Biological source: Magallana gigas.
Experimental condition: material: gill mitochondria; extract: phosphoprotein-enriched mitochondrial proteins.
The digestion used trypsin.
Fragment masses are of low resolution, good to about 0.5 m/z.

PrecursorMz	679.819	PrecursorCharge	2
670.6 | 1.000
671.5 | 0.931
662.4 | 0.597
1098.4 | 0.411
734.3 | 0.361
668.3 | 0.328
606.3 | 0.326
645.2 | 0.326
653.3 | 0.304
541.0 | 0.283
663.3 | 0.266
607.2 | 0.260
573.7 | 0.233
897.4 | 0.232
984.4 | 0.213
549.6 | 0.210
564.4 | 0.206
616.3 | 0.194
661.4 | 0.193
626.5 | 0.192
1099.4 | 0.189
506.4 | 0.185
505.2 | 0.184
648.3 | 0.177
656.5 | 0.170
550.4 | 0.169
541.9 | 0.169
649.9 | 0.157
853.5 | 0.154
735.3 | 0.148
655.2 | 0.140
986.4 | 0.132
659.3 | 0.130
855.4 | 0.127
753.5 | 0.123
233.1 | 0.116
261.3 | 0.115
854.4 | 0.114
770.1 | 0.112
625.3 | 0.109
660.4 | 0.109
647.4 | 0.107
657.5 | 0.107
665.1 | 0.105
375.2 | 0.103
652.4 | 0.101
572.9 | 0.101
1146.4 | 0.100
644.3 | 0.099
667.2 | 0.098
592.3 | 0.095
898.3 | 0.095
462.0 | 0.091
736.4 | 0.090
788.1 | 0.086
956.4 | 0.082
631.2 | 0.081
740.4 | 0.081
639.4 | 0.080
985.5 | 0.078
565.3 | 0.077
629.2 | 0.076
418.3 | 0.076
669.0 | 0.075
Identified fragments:
418.3 y3+ +QDR
505.2 y4+ +S
606.3 y5+ +T
734.3 y6+ +Q
897.4 y7+ +Y
984.4 y8+ +S
1098.4 y9+ +N
261.3 b2+ +FI
375.2 b3+ +N
625.3 b5+ +SY
233.1 a2+
670.6 parent-H2O++
898.3 y7+ iso1
985.5 y8+ iso1
1099.4 y9+ iso1
Proposed peptide: FINSYQTSQDR
Confidence: 0.99
Formula: C58H87N17O21
Theoretical neutral mass: 1357.6262 Da
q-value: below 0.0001
Observed mass: 1357.623 Da